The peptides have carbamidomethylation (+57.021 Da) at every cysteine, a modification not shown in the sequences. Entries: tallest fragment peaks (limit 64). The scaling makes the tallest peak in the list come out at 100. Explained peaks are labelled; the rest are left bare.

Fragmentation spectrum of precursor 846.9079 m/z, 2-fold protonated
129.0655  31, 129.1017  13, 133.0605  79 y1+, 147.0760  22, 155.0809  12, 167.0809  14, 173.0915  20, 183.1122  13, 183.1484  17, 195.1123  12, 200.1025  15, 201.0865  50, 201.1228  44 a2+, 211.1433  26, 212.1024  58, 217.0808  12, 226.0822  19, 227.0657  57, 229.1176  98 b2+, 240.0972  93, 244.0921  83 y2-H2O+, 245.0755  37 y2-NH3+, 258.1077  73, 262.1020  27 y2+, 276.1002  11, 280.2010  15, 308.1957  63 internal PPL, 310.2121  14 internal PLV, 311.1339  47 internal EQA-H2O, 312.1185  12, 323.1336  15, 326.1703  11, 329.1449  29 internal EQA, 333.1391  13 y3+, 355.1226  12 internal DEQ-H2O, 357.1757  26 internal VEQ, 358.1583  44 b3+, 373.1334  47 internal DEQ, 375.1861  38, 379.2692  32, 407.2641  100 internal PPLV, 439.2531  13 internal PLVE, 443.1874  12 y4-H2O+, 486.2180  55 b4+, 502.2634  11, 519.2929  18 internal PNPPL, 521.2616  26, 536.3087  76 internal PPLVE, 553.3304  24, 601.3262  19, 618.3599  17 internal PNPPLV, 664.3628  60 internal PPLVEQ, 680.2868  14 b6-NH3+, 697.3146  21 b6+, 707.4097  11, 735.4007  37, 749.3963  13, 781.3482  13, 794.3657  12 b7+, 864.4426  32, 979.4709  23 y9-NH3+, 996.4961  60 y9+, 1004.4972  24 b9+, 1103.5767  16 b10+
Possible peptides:
* LDEQPNPPLVEQAEN (prob. 99%)
Formula: C72H113N19O28
Theoretical neutral mass: 1691.8002 Da
Mass error: +0.6 ppm
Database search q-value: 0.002
Order not fixed by the main ion series: L1-D2, P5-N6, P8-L9, E11-Q12

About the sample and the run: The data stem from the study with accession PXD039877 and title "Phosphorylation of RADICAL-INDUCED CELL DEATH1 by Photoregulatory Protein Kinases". The material is from Arabidopsis thaliana. In vitro kinase assay with GST-RCD1 and GST-PPKs; SDS-PAGE, in-gel trypsin digestion, TiO2 phosphopeptide enrichment. Sample conditions: material: recombinant GST-RCD1 protein; treatment: in vitro kinase assay with GST-PPK3; extract: TiO2 phosphopeptide enrichment. Enzyme: trypsin. The mass spectrometer used was Q Exactive HF, with HCD as the fragmentation method.